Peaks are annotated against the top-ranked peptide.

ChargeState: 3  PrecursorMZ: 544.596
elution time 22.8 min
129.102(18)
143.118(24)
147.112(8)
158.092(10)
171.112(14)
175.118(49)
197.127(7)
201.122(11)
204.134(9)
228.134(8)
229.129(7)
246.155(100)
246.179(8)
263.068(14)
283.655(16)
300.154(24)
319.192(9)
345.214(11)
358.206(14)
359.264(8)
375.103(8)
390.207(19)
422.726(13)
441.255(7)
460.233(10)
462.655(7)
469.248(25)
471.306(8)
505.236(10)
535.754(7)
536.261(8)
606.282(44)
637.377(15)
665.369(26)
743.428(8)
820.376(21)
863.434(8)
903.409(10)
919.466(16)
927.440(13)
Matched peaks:
175.118 → y1
390.207 → y3
505.236 → y4
606.282 → y5
820.376 → y7
469.248 → b5
283.655 → b6++
665.369 → b7
927.440 → b9
158.092 → y1-NH3
903.409 → y8-CH4SO
863.434 → b9-CH4SO
441.255 → a5
637.377 → a7
Best hit: GSRPAPVM(ox)DVTDQSR
Confidence: 99%
Mods: oxidation on M8; Molecular formula: C65H110N22O25S; Calculated mass: 1630.7733 Da; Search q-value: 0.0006; Source protein: HTH HARE-type domain-containing protein (NITMOv2_0042, A0A0K2G697); Neutral mass: 1630.766 Da

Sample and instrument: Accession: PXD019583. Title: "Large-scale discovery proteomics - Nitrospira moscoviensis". The sample derives from Nitrospira moscoviensis. Sample conditions: run type: fraction series; strain: M-1; genome: NZ_CP011801.1; material: cells; medium: NOB mineral salts medium with nitrite; setting: membrane bioreactor, steady state; extract: soluble protein fraction, high pH reversed-phase fractionated; fraction: high pH fraction 3. Protease for the digest: trypsin. Measurements were performed with Q Exactive as the instrument.